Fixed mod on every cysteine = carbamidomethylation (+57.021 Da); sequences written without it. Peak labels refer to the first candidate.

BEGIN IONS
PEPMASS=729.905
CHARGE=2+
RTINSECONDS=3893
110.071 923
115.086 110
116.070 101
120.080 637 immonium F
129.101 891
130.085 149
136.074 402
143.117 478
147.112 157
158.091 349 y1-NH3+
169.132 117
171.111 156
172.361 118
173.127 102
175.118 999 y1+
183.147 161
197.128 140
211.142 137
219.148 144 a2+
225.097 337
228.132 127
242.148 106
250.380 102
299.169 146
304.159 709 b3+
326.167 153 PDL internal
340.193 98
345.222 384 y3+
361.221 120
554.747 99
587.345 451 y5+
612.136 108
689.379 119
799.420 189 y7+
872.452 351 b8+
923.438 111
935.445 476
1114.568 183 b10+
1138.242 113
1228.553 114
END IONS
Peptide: VFGLSRPDLELGR - fairly high
Molecular formula: C65H107N19O19
Theoretical neutral mass: 1457.7991 Da
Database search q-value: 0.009
Source protein: HNH nuclease domain-containing protein (SCO3262, Q9X8D5)
Location: 152-164
Protein's organism: Streptomyces coelicolor

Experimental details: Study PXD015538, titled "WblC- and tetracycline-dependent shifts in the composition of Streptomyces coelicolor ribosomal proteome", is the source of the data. Organism(s): Streptomyces coelicolor A3(2). The protease used was trypsin. For these measurements the instrument was Q Exactive and fragmentation was done by HCD.